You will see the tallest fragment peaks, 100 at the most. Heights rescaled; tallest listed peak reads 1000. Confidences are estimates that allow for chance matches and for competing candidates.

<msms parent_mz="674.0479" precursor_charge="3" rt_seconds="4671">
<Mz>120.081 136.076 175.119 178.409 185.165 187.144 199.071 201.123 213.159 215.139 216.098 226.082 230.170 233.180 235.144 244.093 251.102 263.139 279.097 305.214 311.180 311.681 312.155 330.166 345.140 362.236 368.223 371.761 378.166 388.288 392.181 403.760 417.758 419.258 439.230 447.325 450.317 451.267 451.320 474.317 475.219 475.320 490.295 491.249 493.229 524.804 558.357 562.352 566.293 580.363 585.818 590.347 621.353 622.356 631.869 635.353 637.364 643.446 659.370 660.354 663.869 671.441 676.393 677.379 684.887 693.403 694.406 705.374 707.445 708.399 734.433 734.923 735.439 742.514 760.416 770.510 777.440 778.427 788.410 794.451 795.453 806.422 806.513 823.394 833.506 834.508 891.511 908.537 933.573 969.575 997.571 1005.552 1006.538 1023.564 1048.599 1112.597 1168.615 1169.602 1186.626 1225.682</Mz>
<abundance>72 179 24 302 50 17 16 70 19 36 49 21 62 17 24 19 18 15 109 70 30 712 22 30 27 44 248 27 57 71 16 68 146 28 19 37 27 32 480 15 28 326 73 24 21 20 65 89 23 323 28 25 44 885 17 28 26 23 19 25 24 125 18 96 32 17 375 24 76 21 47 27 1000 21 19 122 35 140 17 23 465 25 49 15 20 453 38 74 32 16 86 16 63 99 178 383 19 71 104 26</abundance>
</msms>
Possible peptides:
  (tmtpro)-GIM(ox)LVYDITNEK(tmtpro): 99%
Molecular formula: C78[13C]14H152N16[15N]4O27S | Theoretical neutral mass: 2019.1208 Da | Matched intensity: 73% | Bonds covered: 11 of 11 | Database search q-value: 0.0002 | Observed mass: 2019.122 Da | Specificity: one end was not made by the enzyme | Stretches of unproven order: none
Peak identities:
| m/z | ion |
|---|---|
| 451.32 | y1+ |
| 580.36 | y2+ |
| 694.41 | y3+ |
| 795.45 | y4+ |
| 908.54 | y5+ |
| 1023.56 | y6+ |
| 1186.63 | y7+ |
| 362.24 | b1+ |
| 475.32 | b2+ |
| 622.36 | b3+ |
| 735.44 | b4+ |
| 834.51 | b5+ |
| 997.57 | b6+ |
| 1112.60 | b7+ |
| 1225.68 | b8+ |
| 562.35 | y2-H2O+ |
| 676.39 | y3-H2O+ |
| 677.38 | y3-NH3+ |
| 777.44 | y4-H2O+ |
| 778.43 | y4-NH3+ |
| 891.51 | y5-NH3+ |
| 1005.55 | y6-H2O+ |
| 1006.54 | y6-NH3+ |
| 1168.62 | y7-H2O+ |
| 1169.60 | y7-NH3+ |
| 558.36 | b3-CH4SO+ |
| 671.44 | b4-CH4SO+ |
| 770.51 | b5-CH4SO+ |
| 933.57 | b6-CH4SO+ |
| 1048.60 | b7-CH4SO+ |
| 447.33 | a2+ |
| 707.45 | a4+ |
| 806.51 | a5+ |
| 969.58 | a6+ |
| 185.17 | internal LV-CO |
| 187.14 | internal IT-CO |
| 213.16 | internal LV |
| 215.14 | internal IT |
| 216.10 | internal TN |
| 226.08 | internal NE-H2O |
| 235.14 | internal VY-CO |
| 244.09 | internal NE |
| 251.10 | internal YD-CO |
| 263.14 | internal VY |
| 279.10 | internal YD |
| 312.16 | internal DIT-H2O |
| 330.17 | internal DIT |
| 345.14 | internal TNE |
| 378.17 | internal VYD |
| 392.18 | internal YDI |
| 491.25 | internal LVYD |
| 493.23 | internal YDIT |
| 136.08 | Imm-Y |
| 305.21 | intact tag |

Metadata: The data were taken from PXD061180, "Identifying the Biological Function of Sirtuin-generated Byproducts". Sample source (organism): Homo sapiens. Recorded for this sample: strain: HCT116; material: cell lysate; extract: soluble fraction after 48-58 °C heat gradient; multiplexed treatments: water control, O-acetyl-ADP-ribose, ADP-ribose, nicotinamide, NAD, AMP (1 mM each). Protein digestion was performed with trypsin. Fragmentation was carried out by HCD, with Orbitrap Fusion Lumos as the instrument.